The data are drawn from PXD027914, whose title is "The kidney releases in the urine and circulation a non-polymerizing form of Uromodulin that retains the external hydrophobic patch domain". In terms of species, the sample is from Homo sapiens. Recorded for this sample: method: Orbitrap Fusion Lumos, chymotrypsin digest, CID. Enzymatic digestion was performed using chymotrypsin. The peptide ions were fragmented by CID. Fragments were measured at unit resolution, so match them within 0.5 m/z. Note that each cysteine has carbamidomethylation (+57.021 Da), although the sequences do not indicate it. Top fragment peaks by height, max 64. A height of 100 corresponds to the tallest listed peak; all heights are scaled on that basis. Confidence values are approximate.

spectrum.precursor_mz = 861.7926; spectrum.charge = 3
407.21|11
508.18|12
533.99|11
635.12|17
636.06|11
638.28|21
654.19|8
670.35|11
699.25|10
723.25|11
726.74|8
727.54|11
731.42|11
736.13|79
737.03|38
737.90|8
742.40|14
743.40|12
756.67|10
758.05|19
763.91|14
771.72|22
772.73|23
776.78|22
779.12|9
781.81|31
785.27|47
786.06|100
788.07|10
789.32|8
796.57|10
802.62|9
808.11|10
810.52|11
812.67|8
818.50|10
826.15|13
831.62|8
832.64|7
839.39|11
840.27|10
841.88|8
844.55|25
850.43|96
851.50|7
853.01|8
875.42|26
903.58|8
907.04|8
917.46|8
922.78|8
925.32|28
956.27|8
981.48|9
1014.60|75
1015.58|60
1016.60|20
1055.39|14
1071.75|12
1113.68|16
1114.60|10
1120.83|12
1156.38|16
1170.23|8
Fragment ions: {"y(9)+": 917.46, "y(10)+ +P": 1014.60, "y(11)+ +V": 1113.68, "b(6)+": 670.35, "b(10)++": 533.99, "b(12)++ +SD": 635.12, "b(14)++ +SD": 736.13, "b(15)++ +V": 785.27, "y(8)-H2O+": 812.67, "y(10)+ isotope": 1015.58, "y(11)+ isotope": 1114.60}
Best hit: LRVTTVASHTSDSDVPSGVTEVVVK - probable, 90%
Molecular formula: C110H187N31O40; Error: +0.3 ppm; Share of listed intensity explained: 28%; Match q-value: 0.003; From protein: Clusterin (CLU, P10909); Protein's organism: Homo sapiens